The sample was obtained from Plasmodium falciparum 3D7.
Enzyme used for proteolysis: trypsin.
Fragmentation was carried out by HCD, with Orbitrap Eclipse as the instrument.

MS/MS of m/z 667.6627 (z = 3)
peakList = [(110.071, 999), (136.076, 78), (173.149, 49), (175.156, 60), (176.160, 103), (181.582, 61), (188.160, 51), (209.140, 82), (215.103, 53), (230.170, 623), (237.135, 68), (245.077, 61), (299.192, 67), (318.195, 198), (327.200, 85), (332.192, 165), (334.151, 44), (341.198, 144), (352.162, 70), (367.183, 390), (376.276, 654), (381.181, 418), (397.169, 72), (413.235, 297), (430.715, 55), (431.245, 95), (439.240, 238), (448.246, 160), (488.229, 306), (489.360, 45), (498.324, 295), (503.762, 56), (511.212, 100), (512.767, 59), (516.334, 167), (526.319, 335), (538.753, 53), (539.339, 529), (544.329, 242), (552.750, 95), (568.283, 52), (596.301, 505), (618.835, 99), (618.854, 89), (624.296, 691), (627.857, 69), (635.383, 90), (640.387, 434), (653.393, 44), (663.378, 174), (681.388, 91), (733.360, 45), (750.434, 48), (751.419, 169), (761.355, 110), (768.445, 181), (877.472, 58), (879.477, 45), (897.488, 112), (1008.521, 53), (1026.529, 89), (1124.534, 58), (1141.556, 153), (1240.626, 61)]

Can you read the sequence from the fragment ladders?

Precursor record: m/z 667.6627 | charge 3+ | neutral mass 1999.966 Da.

From the C-terminus, the y series, with water plus one proton (19.018) as its origin:
y1 376.276: +357.258 = K(+229.16)
y2 539.339: +163.063 = Y
y3 640.387: +101.048 = T
y4 768.445: +128.058 = Q
y5 897.488: +129.043 = E
y6 1026.529: +129.041 = E
y7 1141.556: +115.027 = D
y8 1240.626: +99.070 = V
Interval from the last y ion to the full peptide (MH+): 760.35 = a stretch that the mass alone does not identify

Beginning at a proton (1.007), read the b ions from the N-terminus:
b1 397.169: +396.162 = S(+79.97) with the terminal +229.16
b2 511.212: +114.043 = N
b3 624.296: +113.084 = L/I
b4 761.355: +137.059 = H

The matched peptide is (+229.16)-S(+79.97)NIHVDEEQTYK(+229.16), calculated mass 1999.966 Da. Note that the steps do not separate L from I.

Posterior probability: 99%
Peak annotations:
H immonium: 110.071
Y immonium: 136.076
HV-CO internal: 209.140
VD internal: 215.103
tag ion: 230.170
HV internal: 237.135
DE internal: 245.077
b_4-H3PO4^2: 332.192
HVD internal: 352.162
y_1: 376.276
b_4^2: 381.181
b_1: 397.169
b_2-H3PO4: 413.235
b_5^2: 430.715
b_6-H3PO4^2: 439.240
b_6^2: 488.229
b_7-H3PO4^2: 503.762
b_2: 511.212
b_3-H3PO4: 526.319
y_2: 539.339
b_7^2: 552.750
b_8-H3PO4^2: 568.283
a_3: 596.301
b_3: 624.296
y_3: 640.387
b_4-H3PO4: 663.378
a_4: 733.360
y_4-H2O: 750.434
y_4-NH3: 751.419
b_4: 761.355
y_4: 768.445
b_6-H3PO4: 877.472
y_5-H2O: 879.477
y_5: 897.488
y_6-H2O: 1008.521
y_6: 1026.529
y_7-NH3: 1124.534
y_7: 1141.556
y_8: 1240.626